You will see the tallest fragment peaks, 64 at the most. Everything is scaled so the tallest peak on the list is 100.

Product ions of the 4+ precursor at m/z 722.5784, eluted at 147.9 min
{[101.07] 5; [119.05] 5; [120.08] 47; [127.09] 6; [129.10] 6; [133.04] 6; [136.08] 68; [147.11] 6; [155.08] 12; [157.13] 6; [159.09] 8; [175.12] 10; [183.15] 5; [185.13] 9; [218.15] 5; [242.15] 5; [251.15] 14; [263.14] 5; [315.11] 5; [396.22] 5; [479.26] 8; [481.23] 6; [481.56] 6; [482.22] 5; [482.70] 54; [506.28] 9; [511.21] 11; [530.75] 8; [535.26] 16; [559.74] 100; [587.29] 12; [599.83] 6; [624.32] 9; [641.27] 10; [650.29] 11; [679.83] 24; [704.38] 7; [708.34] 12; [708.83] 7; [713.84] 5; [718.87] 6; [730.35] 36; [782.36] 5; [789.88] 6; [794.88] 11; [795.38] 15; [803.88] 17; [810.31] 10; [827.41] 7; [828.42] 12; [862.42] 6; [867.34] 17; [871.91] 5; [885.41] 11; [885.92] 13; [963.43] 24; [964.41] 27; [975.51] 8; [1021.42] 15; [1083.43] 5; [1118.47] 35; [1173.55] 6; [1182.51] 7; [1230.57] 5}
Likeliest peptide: LHDDRYYPLGQTFYPGPGC(+57.02)DSLC(+57.02)R
Conf.: very high
Mods: carbamidomethylation on C19 and carbamidomethylation on C23; Chemical formula: C127H183N35O39S2; Monoisotopic mass: 2886.2854 Da; Bonds covered: 15 of 23; Source protein: IgGFc-binding protein (FCGBP, Q9Y6R7)
Fragment annotation: 559.74 (y10++), 136.08 (Imm-Y), 482.70 (y8++), 120.08 (Imm-F), 730.35 (b12++), 1118.47 (y10), 963.43 (b7), 679.83 (b11++), 803.88 (b13++), 867.34 (y7), 535.26 (y4), 795.38 (b13-H2O++ isotope), 1021.42 (y9), 251.15 (b2), 155.08 (int(PG)), 587.29 (b9++), 885.41 (b14++), 650.29 (y5), 794.88 (b13-H2O++), 511.21 (y9++), 175.12 (y1), 810.31 (y6), 641.27 (y11++), 530.75 (b8++), 127.09 (int(PG-CO)), 133.04 (Imm-C(cam)), 396.22 (int(PLGQ)), 101.07 (Imm-Q), 782.36 (b6-H2O), 482.22 (b7++), 315.11 (int(PGC(+57.02)))

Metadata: Origin (species): Homo sapiens. Experimental condition: material: colorectal tissue, microdissected cells (FFPE); clinical group: normal mucosa. The fragments were produced by HCD.